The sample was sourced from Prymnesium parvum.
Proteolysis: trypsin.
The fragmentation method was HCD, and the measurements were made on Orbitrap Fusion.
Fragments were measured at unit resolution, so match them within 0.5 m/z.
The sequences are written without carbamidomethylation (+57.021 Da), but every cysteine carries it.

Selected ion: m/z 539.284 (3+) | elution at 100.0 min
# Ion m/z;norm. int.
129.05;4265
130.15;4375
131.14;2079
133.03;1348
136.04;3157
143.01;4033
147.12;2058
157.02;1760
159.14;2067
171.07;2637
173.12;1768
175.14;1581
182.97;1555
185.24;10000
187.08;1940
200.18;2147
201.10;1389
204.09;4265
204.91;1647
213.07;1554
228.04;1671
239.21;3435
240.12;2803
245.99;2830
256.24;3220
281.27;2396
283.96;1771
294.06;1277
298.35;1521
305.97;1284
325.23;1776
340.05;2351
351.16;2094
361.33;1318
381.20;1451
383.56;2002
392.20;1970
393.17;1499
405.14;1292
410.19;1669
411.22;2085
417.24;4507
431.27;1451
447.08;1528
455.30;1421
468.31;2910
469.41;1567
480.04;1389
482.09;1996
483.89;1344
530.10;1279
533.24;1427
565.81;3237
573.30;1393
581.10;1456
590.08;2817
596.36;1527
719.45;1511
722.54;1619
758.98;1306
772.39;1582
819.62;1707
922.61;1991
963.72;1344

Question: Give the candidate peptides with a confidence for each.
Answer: VLCLHGINLNMFGK
Posterior probability: 0.99

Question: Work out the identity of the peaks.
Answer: 129.05 (y1-H2O) | 147.12 (y1) | 185.24 (a2) | 187.08 (y2-NH3 or b3++) | 204.09 (y2) | 213.07 (b2) | 351.16 (y3) | 482.09 (y4) | 565.81 (y10++) | 596.36 (y5) | 758.98 (y13++)

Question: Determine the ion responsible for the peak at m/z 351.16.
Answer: m/z 351.16 is due to y3, that is, the last 3 residues (FGK), charge 1+.

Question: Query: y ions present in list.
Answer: y1, y2, y3, y4, y5, y10 and y13.